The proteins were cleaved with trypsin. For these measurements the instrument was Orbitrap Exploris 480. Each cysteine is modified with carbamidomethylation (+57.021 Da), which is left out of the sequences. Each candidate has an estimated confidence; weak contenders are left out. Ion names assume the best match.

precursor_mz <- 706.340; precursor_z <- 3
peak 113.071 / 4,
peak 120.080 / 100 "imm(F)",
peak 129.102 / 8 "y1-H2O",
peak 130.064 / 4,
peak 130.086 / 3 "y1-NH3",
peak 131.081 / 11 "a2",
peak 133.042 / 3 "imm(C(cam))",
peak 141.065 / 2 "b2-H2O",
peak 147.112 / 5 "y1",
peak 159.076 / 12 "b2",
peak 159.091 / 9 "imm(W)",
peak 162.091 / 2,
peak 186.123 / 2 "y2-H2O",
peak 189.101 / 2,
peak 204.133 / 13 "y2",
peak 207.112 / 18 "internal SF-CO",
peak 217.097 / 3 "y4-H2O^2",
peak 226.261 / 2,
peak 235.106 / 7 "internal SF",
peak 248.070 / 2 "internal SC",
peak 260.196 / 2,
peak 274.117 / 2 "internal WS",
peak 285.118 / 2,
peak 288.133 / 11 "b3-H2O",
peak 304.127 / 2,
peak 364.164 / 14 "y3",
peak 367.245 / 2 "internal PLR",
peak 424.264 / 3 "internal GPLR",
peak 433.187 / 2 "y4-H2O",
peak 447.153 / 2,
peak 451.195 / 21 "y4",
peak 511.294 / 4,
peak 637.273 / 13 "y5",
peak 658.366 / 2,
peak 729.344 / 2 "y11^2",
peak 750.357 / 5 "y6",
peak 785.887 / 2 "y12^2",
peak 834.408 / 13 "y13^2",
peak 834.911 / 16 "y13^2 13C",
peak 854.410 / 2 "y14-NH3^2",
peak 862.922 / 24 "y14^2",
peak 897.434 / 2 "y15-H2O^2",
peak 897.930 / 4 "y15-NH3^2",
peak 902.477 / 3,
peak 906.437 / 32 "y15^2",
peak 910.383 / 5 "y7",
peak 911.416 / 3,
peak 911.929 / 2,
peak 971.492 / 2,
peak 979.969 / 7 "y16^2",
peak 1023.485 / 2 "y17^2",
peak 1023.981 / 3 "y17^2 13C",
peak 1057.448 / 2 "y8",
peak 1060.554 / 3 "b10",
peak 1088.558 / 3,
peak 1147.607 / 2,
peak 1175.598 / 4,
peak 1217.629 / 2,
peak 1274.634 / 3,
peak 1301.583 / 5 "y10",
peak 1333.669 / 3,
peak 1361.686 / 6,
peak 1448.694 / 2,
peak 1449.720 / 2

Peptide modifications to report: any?
No modifications to list.

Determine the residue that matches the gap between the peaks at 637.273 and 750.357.
The residue matching the gap of 113.084 is leucine or isoleucine (L/I), residue mass 113.084.

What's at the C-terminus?
Lysine [K].

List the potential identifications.
1) ASFSGPLRPFFCLWSCGK [0.99]

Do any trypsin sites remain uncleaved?
No missed cleavages.

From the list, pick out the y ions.
y1, y2, y3, y4, y5, y6, y7, y8, y10, y11, y12, y13, y14, y15, y16 and y17.

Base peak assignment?
The annotation at m/z 120.080 is imm(F), which stands for the immonium ion of phenylalanine.